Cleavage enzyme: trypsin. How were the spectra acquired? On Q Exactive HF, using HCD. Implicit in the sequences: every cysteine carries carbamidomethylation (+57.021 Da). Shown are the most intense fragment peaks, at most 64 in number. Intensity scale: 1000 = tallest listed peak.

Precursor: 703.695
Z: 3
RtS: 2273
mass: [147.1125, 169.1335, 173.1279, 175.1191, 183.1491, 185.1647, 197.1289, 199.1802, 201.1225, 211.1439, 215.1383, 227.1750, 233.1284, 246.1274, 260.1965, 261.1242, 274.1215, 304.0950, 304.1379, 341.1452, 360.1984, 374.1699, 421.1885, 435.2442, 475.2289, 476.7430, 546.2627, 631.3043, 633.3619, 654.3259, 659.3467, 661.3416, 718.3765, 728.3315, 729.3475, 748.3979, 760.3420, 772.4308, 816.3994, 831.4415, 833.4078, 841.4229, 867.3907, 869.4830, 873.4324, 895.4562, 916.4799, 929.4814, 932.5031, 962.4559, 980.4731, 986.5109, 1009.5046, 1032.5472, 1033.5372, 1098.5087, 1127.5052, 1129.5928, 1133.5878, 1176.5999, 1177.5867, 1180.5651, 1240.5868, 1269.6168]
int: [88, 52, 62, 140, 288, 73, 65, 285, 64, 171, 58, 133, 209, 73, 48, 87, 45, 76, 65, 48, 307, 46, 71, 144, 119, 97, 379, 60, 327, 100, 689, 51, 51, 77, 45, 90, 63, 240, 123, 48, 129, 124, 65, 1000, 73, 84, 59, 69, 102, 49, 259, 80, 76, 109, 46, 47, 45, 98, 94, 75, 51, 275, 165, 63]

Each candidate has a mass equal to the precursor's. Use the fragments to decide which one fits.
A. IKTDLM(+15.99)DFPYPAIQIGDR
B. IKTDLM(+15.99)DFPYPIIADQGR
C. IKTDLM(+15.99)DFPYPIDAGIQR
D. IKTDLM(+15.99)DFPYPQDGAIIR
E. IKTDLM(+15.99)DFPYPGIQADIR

It is B, IKTDLM(+15.99)DFPYPIIADQGR. Per candidate, the matched b and y ions number 10 for A, 14 for B, 11 for C, 10 for D and 10 for E.

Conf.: firm, 98%
Explained peaks: [(175.1191, "y1"), (360.1984, "y3"), (475.2289, "y4"), (546.2627, "y5"), (659.3467, "y6"), (772.4308, "y7"), (869.4830, "y8"), (435.2442, "y8++"), (1032.5472, "y9"), (1129.5928, "y10"), (718.3765, "b6"), (833.4078, "b7"), (980.4731, "b8"), (1240.5868, "b10"), (916.4799, "b8-CH4SO"), (962.4559, "b8-H2O"), (1176.5999, "b10-CH4SO"), (183.1491, "int(PI-CO)"), (199.1802, "int(II-CO)"), (211.1439, "int(PI)"), (227.1750, "int(II)"), (261.1242, "int(LM(+15.99))")]